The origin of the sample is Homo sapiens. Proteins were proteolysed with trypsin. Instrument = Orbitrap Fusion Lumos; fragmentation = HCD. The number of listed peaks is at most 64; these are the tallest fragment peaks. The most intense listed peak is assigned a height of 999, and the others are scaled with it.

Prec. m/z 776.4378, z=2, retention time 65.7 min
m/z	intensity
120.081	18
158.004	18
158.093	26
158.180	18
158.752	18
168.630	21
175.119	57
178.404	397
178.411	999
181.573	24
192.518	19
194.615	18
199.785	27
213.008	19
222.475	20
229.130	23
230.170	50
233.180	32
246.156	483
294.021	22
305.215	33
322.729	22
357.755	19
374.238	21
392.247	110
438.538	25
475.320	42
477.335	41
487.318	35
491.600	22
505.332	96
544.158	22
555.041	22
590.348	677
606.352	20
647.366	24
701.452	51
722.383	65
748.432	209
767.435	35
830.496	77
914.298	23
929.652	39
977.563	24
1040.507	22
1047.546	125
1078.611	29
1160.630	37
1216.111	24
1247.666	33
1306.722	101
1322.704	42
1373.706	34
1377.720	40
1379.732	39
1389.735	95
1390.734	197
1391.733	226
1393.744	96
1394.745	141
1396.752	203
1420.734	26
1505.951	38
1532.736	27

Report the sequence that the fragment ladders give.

The precursor sits at m/z 776.4378 with charge 2+, so the neutral mass is 1550.861 Da.

The y ions, taken from the C-terminus, build up from water plus a proton (19.018):
y1 175.119: +156.101 = R
y2 246.156: +71.037 = A
y? 722.383: +476.227 = residues not identified by this step
y? 1047.546: +325.163 = residues not identified by this step
y? 1160.630: +113.084 = L/I
Beyond the last y ion, up to the whole peptide (MH+): 391.24 = S with the terminal +304.21

b ions: N-terminus first, starting mass one proton (1.007):
b1 392.247: +391.240 = S with the terminal +304.21
b2 505.332: +113.085 = L/I
b4 701.452: +196.120 = a gap that fits P + V (order open)
b5 830.496: +129.044 = E
b6 977.563: +147.067 = F
b7 1078.611: +101.048 = T
b9 1306.722: +228.111 = a gap that fits D + L/I, or E + V, or M + P (order open)
Last b ion to whole peptide (MH+, less water): 227.14 = a gap that fits A + R, or L/I + N, or Q + V (order open)

Partial sequence: [TMTpro]-SL{196.120}EFT{228.111}AR. L stands for leucine or isoleucine, which have the same mass.

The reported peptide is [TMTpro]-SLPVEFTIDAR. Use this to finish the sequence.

196.120 = PV (calculated 196.121)
228.111 = ID (calculated 228.111)
Whole peptide: calculated 1550.863 Da, measured 1550.861.

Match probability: 99%
Peak assignments:
  175.119 y_1
  246.156 y_2
  722.383 y_6
  1047.546 y_9
  1160.630 y_10
  392.247 b_1
  505.332 b_2
  701.452 b_4
  830.496 b_5
  977.563 b_6
  1078.611 b_7
  1306.722 b_9
  158.093 y_1-NH3
  229.130 y_2-NH3
  487.318 b_2-H2O
  477.335 a_2
  767.435 p-H2O++
  120.081 imm. F
  305.215 cleaved tag